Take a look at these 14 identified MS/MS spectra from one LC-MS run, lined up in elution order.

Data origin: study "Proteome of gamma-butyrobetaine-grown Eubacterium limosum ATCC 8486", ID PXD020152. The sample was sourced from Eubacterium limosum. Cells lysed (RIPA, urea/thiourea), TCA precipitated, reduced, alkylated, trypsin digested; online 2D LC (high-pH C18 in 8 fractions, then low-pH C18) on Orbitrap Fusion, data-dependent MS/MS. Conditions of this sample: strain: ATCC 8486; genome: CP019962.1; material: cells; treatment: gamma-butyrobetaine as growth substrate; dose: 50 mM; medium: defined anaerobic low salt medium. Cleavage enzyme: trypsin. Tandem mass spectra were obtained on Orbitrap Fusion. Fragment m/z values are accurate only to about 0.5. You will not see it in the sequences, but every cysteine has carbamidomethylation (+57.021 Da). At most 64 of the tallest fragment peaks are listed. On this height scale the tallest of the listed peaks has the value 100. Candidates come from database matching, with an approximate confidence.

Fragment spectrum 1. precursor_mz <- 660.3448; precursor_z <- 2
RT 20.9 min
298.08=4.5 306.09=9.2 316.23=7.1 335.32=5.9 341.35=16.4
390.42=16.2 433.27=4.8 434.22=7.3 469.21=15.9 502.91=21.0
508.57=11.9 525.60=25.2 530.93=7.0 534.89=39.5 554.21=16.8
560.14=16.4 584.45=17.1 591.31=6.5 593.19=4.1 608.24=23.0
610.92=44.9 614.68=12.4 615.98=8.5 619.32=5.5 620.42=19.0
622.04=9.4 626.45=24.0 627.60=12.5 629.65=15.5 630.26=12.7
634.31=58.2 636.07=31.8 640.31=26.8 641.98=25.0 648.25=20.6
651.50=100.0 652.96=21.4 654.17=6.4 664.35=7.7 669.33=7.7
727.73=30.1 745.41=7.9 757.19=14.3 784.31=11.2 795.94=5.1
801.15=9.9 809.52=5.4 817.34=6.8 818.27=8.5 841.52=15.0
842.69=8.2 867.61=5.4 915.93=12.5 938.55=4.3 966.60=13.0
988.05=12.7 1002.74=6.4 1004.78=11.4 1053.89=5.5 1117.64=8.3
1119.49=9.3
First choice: VTDYGTVDKPPK
Match confidence: high, 99%
Molecular formula: C59H94N14O20 | Precursor error: -1.4 ppm | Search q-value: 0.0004
Peak annotations: 298.08 b3-H2O | 316.23 b3 | 341.35 y3 | 469.21 y4 | 502.91 y9++ | 584.45 y5 | 610.92 y11++ | 619.32 b6-H2O | 651.50 prec-H2O++ | 784.31 y7 | 841.52 y8 | 842.69 y8 isotope | 1004.78 y9 | 1119.49 y10

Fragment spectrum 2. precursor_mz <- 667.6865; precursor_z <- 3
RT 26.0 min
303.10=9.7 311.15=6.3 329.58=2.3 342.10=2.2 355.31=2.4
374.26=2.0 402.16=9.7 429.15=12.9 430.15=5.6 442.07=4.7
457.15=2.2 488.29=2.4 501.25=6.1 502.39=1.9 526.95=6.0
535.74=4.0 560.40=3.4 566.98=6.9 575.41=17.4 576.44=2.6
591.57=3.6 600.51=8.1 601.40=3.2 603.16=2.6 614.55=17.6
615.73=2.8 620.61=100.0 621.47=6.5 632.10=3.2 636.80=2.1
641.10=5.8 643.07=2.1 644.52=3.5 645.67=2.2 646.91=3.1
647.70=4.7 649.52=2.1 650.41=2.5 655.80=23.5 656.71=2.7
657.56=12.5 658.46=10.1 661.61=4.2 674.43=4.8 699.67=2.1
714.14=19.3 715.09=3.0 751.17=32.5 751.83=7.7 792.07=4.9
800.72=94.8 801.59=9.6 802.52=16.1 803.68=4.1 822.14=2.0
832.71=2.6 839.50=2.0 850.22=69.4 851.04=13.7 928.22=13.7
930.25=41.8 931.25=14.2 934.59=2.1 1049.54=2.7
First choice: AACVVRPQSTEQVSEVLK
Match confidence: high, 99%
Molecular formula: C84H145N25O29S | Precursor error: +0.8 ppm | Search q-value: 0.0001
Peak annotations: 303.10 b3 | 402.16 b4 | 488.29 y4 | 501.25 b5 | 502.39 b5 isotope | 535.74 b10++ | 560.40 y10++ | 575.41 y5 | 576.44 y5 isotope | 600.51 b11++ | 620.61 y16+++ | 655.80 b12-NH3++ or b12-H2O++ | 657.56 b6 or y6-NH3 | 674.43 y6 | 714.14 b13++ | 751.17 y13++ | 800.72 y14++ | 802.52 y7 | 803.68 y7 isotope | 822.14 b15++ | 850.22 y15++ | 928.22 b17++ | 930.25 y16++

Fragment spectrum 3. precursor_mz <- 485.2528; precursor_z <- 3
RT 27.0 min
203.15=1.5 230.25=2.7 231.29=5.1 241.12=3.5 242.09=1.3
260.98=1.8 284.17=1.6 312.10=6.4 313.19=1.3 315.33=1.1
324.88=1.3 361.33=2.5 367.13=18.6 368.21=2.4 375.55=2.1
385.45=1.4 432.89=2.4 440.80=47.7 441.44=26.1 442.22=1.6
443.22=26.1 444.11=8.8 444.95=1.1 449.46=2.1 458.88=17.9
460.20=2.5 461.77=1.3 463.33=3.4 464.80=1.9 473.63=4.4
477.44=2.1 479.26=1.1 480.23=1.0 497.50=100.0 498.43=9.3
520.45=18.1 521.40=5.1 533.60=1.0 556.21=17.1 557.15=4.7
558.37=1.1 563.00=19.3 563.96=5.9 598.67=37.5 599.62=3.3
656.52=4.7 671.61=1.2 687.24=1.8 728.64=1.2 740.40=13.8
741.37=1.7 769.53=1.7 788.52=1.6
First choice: EEAMLMTKPYLK
Match confidence: high, 99%
Molecular formula: C65H108N14O19S2 | Precursor error: +0.6 ppm | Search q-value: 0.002
Peak annotations: 241.12 b2-H2O | 312.10 b3-H2O | 440.80 y7++ | 443.22 b4-H2O | 444.11 b4-H2O isotope | 458.88 b8-H2O++ | 497.50 y8++ | 520.45 y4 | 521.40 y4 isotope | 556.21 b5-H2O | 557.15 b5-H2O isotope | 563.00 y9++ | 598.67 y10++

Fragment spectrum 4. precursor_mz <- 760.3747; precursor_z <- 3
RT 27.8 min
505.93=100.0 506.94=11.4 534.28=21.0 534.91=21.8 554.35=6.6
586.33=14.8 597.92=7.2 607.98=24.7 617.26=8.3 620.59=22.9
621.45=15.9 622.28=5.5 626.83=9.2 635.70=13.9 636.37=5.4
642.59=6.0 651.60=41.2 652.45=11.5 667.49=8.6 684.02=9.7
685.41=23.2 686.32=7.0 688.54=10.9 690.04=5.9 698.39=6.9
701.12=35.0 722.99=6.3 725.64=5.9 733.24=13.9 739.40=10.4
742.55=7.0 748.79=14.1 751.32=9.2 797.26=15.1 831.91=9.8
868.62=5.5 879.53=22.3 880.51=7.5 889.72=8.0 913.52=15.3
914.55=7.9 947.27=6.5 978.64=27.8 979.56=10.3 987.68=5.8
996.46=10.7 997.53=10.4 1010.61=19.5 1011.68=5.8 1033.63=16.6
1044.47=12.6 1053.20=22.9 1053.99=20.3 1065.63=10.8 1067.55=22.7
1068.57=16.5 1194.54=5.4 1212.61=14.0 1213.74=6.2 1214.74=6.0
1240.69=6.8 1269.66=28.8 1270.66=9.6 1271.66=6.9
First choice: DANGAHITVVSM[Oxidation]GPPQADDVLR
Match confidence: high, 99%
Molecular formula: C95H155N29O34S | Precursor error: +0.5 ppm | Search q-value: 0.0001
Peak annotations: 505.93 y9++ | 597.92 b12-H2O++ | 607.98 y11++ | 617.26 y5 | 651.60 y12++ | 684.02 b14++ | 688.54 y6 | 701.12 y13++ | 831.91 b17++ | 879.53 b9 | 889.72 b18++ | 913.52 y8 | 914.55 y8 isotope | 947.27 b19++ | 978.64 b10 | 979.56 b10 isotope | 987.68 b20-H2O++ | 996.46 b20++ | 1010.61 y9 | 1011.68 y9 isotope | 1053.20 b21++ | 1065.63 b11 | 1067.55 y10 | 1068.57 y10 isotope | 1194.54 b12-H2O | 1212.61 b12 | 1213.74 b12 isotope | 1269.66 b13 | 1270.66 b13 isotope

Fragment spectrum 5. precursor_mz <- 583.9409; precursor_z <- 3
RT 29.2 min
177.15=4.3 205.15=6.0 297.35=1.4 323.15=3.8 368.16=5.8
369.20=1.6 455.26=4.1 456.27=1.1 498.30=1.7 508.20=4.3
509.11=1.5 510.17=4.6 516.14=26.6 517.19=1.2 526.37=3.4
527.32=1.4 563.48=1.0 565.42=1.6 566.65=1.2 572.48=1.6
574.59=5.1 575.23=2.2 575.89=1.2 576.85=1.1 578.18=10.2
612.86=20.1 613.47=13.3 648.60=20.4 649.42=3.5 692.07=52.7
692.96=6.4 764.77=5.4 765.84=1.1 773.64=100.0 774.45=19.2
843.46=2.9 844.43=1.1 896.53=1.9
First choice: GFYSAPDEITEDLHR
Match confidence: fairly high, 90%
Molecular formula: C77H112N20O27 | Precursor error: +0.2 ppm | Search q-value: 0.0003
Peak annotations: 177.15 a2 | 205.15 b2 | 368.16 b3 | 369.20 b3 isotope | 455.26 b4 | 456.27 b4 isotope | 508.20 b5-H2O | 509.11 b5-H2O isotope | 516.14 y13+++ | 526.37 b5 | 527.32 b5 isotope | 578.18 prec-H2O+++ | 612.86 y10++ | 648.60 y11++ | 692.07 y12++ | 773.64 y13++

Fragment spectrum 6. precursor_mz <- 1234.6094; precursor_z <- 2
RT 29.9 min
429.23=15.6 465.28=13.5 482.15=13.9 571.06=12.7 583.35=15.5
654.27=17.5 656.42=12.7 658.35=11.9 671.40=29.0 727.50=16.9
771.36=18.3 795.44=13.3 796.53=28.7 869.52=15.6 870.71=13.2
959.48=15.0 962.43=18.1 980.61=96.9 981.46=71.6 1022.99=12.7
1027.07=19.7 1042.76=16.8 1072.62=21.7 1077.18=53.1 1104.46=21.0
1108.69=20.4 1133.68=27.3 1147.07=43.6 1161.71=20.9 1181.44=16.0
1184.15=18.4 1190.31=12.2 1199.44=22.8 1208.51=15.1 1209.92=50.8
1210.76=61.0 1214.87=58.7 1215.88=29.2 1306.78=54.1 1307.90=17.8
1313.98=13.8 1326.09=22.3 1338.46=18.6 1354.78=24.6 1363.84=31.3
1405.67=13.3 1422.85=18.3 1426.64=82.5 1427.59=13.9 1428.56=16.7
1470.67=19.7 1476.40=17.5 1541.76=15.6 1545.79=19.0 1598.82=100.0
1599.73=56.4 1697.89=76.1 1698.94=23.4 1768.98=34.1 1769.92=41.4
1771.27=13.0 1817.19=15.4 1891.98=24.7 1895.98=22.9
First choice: VTDTLGLAVGDTTEDGKFSVDATR
Match confidence: fairly high, 90%
Molecular formula: C104H170N28O41 | Precursor error: -1.4 ppm | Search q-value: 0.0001
Peak annotations: 771.36 b8 or y14++ | 795.44 y7 | 980.61 y9 | 981.46 y9 isotope | 1042.76 b11 | 1077.18 y21++ | 1426.64 y13 | 1427.59 y13 isotope | 1541.76 y14 | 1545.79 b16 | 1598.82 y15 | 1599.73 y15 isotope | 1697.89 y16 | 1698.94 y16 isotope | 1768.98 y17 | 1769.92 y17 isotope

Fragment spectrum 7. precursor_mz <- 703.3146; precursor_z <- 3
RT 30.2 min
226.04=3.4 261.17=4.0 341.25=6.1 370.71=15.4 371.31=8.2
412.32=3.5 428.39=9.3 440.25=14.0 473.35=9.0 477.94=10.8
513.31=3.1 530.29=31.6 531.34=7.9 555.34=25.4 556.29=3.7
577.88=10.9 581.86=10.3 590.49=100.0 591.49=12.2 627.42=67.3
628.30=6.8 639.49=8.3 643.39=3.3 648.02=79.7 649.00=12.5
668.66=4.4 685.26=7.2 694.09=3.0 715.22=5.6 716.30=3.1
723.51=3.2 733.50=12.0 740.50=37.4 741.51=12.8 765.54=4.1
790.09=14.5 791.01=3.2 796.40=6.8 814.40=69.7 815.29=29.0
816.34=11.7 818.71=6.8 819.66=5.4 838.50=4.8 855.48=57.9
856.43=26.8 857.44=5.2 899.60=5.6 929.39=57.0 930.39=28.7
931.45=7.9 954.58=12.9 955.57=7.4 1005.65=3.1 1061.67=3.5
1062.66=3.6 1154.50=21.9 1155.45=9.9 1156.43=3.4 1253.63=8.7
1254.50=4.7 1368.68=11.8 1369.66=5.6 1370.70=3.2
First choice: YFCDEVDPQVDPLGPDNK
Match confidence: high, 99%
Molecular formula: C92H134N22O33S | Precursor error: +0.7 ppm | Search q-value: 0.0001
Peak annotations: 261.17 y2 | 370.71 y7++ | 428.39 y8++ | 473.35 y4 | 477.94 y9++ | 513.31 y5-NH3 | 530.29 y5 | 531.34 y5 isotope | 577.88 b9++ | 590.49 y11++ | 627.42 b10++ | 643.39 y6 | 648.02 y12++ | 715.22 b5 | 716.30 b5 isotope | 723.51 y7-NH3 | 733.50 b12++ | 740.50 y7 | 741.51 y7 isotope | 790.09 b13++ | 796.40 b6-H2O | 814.40 b6 | 815.29 b6 isotope | 838.50 y8-NH3 | 855.48 y8 | 856.43 y8 isotope | 899.60 y16++ | 929.39 b7 | 930.39 b7 isotope | 954.58 y9 | 955.57 y9 isotope | 1154.50 b9 | 1155.45 b9 isotope | 1253.63 b10 | 1254.50 b10 isotope | 1368.68 b11 | 1369.66 b11 isotope

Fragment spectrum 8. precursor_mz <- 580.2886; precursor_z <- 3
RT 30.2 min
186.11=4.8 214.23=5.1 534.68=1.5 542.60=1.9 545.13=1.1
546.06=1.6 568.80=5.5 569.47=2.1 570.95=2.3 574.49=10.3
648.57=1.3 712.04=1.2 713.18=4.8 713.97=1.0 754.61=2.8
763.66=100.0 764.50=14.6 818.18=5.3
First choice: NVTEDLIWVGANDHR
Match confidence: fairly high, 90%
Molecular formula: C75H115N23O25 | Precursor error: +0.3 ppm | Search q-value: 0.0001
Peak annotations: 186.11 a2 | 574.49 prec-H2O+++ | 713.18 y12++ | 754.61 y13-H2O++ | 763.66 y13++

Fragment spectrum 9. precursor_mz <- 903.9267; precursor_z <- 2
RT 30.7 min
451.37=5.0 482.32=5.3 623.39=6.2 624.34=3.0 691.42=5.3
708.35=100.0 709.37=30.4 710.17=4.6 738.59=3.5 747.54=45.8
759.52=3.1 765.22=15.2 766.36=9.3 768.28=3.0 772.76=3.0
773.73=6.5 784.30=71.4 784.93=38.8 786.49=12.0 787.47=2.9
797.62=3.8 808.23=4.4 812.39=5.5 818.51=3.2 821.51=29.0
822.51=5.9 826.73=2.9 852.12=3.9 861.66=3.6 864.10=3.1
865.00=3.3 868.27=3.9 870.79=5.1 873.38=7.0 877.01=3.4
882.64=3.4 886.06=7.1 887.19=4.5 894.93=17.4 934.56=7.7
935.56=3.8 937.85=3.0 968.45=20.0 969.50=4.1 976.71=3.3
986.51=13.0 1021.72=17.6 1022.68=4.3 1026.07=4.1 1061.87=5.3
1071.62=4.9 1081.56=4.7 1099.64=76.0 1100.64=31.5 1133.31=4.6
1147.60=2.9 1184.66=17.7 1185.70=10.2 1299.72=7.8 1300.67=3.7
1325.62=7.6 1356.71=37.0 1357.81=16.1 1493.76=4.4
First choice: ALEHGDYSLLPECFR
Match confidence: high, 99%
Molecular formula: C80H119N21O25S | Precursor error: -1.0 ppm | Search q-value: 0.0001
Peak annotations: 451.37 b4 | 482.32 y3 | 623.39 b6 | 624.34 b6 isotope | 691.42 y5-NH3 | 708.35 y5 | 709.37 y5 isotope | 747.54 y12++ | 786.49 b7 | 787.47 b7 isotope | 821.51 y6 | 822.51 y6 isotope | 873.38 b8 | 894.93 prec-H2O++ | 934.56 y7 | 935.56 y7 isotope | 968.45 b9-H2O | 969.50 b9-H2O isotope | 986.51 b9 | 1021.72 y8 | 1022.68 y8 isotope | 1071.62 a10 | 1081.56 b10-H2O | 1099.64 b10 | 1100.64 b10 isotope | 1184.66 y9 | 1185.70 y9 isotope | 1299.72 y10 | 1300.67 y10 isotope | 1325.62 b12 | 1356.71 y11 | 1357.81 y11 isotope | 1493.76 y12

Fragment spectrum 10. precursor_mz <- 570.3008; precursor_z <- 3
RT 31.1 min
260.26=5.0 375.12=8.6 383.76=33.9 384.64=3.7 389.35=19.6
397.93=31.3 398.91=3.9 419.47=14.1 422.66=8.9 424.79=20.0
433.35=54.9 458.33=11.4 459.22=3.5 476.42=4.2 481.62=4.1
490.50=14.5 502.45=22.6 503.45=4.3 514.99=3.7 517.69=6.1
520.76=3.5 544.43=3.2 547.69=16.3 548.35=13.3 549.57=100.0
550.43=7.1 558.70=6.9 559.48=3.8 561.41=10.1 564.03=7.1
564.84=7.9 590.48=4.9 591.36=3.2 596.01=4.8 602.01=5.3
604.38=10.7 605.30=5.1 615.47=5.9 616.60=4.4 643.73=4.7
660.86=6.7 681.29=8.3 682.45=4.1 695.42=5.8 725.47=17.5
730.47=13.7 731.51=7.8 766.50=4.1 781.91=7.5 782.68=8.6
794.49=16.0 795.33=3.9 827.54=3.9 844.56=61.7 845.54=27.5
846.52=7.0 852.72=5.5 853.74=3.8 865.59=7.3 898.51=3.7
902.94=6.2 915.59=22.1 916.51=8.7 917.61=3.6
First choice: VGDHASNIANDILELK
Match confidence: high, 99%
Molecular formula: C73H121N21O26 | Precursor error: +0.8 ppm | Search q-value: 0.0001
Peak annotations: 260.26 y2 | 389.35 y3 | 397.93 b8++ | 433.35 b9++ | 458.33 y8++ | 490.50 b10++ | 502.45 y4 | 503.45 y4 isotope | 514.99 y9++ | 547.69 b11++ | 604.38 b12++ | 660.86 b13++ | 681.29 b7 | 682.45 b7 isotope | 725.47 b14++ | 730.47 y6 | 731.51 y6 isotope | 794.49 b8 | 795.33 b8 isotope | 827.54 y7-NH3 | 844.56 y7 | 845.54 y7 isotope | 865.59 b9 | 915.59 y8 | 916.51 y8 isotope

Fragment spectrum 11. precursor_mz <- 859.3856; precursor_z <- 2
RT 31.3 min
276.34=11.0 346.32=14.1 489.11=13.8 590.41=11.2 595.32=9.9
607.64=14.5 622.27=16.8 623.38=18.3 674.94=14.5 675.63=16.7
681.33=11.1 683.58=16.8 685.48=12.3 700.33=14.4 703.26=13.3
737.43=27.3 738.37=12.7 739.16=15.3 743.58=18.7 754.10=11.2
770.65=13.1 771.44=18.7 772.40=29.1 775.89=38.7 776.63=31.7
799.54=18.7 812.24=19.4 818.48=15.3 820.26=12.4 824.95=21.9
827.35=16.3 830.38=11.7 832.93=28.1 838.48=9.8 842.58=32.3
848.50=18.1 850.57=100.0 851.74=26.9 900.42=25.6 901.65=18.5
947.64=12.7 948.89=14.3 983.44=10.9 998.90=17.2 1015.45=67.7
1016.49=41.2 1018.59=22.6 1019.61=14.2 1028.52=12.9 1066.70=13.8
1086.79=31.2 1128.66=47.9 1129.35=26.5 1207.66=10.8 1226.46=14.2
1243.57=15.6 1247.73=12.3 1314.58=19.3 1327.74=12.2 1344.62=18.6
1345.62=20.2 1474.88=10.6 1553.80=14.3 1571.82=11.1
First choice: MLEDTLDYDFAQEK
Match confidence: high, 99%
Molecular formula: C75H112N16O28S | Precursor error: +0.8 ppm | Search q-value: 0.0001
Peak annotations: 346.32 a3 | 489.11 b4 | 590.41 b5 | 622.27 y5 | 703.26 b6 | 737.43 y6 | 738.37 y6 isotope | 818.48 b7 | 850.57 prec-H2O++ | 900.42 y7 | 1015.45 y8 | 1016.49 y8 isotope | 1128.66 y9 | 1243.57 b10 | 1314.58 b11 | 1344.62 y11 | 1571.82 b13

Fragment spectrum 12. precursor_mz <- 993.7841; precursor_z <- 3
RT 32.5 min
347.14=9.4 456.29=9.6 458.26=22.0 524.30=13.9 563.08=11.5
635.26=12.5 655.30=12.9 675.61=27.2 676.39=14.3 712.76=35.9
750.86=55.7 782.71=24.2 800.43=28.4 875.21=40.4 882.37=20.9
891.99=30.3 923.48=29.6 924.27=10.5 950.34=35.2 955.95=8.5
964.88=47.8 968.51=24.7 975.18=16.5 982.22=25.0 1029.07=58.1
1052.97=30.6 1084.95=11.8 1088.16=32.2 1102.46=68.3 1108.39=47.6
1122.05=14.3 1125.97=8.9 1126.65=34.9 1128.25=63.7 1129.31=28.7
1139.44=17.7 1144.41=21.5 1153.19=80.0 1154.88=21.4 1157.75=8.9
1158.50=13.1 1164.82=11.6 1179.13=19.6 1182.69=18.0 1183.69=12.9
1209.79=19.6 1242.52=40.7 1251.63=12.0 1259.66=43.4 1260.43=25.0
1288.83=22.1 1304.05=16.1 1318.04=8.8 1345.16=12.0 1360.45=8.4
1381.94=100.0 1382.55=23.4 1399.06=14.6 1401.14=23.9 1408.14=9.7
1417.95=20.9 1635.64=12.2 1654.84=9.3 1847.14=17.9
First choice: KM[Oxidation]ESANYSDDGIATVSLEEFTNVDEAK
Match confidence: fairly high, 90%
Molecular formula: C125H195N31O51S | Precursor error: -1.1 ppm | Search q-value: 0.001
Peak annotations: 675.61 y6 | 782.71 y14-H2O++ | 923.48 y8 | 964.88 b18++ | 1029.07 b19++ | 1052.97 y9 | 1102.46 b20++ | 1144.41 b21-H2O++ | 1153.19 b21++ | 1157.75 b10 | 1164.82 y10-NH3 | 1259.66 b23++ | 1381.94 y12 or b25++

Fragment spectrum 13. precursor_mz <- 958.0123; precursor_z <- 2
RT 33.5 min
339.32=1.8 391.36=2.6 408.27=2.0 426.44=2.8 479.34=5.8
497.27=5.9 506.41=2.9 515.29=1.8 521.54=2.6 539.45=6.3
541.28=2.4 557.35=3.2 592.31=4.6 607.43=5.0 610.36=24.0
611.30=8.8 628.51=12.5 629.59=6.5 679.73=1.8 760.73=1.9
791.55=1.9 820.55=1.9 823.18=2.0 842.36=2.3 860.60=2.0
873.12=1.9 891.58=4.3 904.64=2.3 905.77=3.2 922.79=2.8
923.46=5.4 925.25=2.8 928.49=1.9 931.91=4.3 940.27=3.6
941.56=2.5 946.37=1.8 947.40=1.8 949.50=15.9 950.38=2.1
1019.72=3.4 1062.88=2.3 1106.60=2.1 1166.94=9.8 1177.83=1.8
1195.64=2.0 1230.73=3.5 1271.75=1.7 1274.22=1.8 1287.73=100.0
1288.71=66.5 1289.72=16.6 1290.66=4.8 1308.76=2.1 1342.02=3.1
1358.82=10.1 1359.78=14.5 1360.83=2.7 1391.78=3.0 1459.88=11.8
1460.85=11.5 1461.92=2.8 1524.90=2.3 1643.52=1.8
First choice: LASALTAPGNDLALTDFPK
Match confidence: high, 99%
Molecular formula: C86H139N21O28 | Precursor error: +0.1 ppm | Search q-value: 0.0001
Peak annotations: 391.36 y3 | 506.41 y4 | 539.45 b6-H2O | 557.35 b6 | 607.43 y5 | 610.36 b7-H2O | 611.30 b7-H2O isotope | 628.51 b7 | 629.59 b7 isotope | 791.55 y7 | 904.64 y8 | 1019.72 y9 | 1106.60 b12-H2O | 1195.64 b13 | 1287.73 y12 | 1288.71 y12 isotope | 1308.76 b14 | 1358.82 y13 | 1391.78 b15-H2O | 1459.88 y14 | 1460.85 y14 isotope | 1524.90 b16

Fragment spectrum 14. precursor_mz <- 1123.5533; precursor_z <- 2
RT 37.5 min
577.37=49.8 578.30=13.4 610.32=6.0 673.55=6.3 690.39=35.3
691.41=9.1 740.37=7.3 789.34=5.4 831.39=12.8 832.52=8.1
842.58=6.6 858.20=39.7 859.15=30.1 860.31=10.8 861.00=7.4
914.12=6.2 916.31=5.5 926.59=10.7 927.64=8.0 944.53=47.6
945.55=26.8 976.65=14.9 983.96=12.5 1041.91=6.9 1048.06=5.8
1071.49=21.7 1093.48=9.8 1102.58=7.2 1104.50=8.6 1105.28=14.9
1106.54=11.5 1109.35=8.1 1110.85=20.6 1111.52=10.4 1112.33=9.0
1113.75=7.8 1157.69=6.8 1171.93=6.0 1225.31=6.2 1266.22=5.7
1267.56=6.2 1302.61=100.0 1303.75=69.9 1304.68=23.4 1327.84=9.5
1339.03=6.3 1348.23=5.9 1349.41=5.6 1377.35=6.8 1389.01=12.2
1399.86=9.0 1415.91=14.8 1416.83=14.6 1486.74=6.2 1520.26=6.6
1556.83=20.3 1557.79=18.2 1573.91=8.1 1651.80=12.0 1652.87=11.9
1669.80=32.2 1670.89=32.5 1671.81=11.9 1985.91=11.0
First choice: DIEEWSALPAEDTVLPAFSR
Match confidence: fairly high, 90%
Molecular formula: C101H152N24O34 | Precursor error: +0.8 ppm | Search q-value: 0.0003
Peak annotations: 577.37 y5 | 578.30 y5 isotope | 690.39 y6 | 691.41 y6 isotope | 831.39 b7 | 832.52 b7 isotope | 926.59 b8-H2O | 927.64 b8-H2O isotope | 944.53 b8 | 945.55 b8 isotope | 1302.61 y12 | 1303.75 y12 isotope | 1415.91 y13 | 1416.83 y13 isotope | 1486.74 y14 | 1556.83 b14 or y15-NH3 | 1573.91 y15 | 1651.80 b15-H2O | 1652.87 b15-H2O isotope | 1669.80 b15 | 1670.89 b15 isotope